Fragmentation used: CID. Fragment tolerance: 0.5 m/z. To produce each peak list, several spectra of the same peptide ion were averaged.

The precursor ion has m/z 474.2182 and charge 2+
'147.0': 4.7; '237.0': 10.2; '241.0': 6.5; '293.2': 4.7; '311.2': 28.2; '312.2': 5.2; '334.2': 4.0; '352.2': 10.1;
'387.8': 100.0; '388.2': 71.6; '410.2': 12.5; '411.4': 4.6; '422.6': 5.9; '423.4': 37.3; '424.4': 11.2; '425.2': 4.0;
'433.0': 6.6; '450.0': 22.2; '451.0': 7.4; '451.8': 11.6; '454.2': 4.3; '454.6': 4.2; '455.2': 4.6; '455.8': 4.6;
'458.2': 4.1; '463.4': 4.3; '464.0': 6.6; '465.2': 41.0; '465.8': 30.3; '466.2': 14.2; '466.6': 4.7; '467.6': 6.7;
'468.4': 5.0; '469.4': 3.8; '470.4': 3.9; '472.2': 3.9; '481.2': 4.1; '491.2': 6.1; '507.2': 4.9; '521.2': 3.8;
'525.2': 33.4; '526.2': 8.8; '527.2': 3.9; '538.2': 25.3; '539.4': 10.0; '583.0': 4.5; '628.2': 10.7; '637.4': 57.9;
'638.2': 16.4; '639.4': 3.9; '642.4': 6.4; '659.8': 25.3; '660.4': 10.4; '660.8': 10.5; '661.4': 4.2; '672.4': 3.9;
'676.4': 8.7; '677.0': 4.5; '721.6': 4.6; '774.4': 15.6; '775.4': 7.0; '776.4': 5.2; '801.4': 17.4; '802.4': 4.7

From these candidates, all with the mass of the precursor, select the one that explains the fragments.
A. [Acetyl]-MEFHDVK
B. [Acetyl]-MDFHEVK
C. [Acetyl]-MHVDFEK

Which one? C, [Acetyl]-MHVDFEK. Matches among the b and y ions: 5 for A, 5 for B and 11 for C.

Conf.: almost certain, 99%
Ions assigned: b(2)-H2O 293.2; b(2) 311.2; y(6)++ 387.8; b(3) 410.2; b(3) 13C 411.4; y(3) 423.4; y(3) 13C 424.4; precursor-H2O++ 465.2; b(4)-H2O 507.2; b(4) 525.2; b(4) 13C 526.2; y(4) 538.2; y(5) 637.4; b(5) 672.4; y(6) 774.4; y(6) 13C 775.4; b(6) 801.4; b(6) 13C 802.4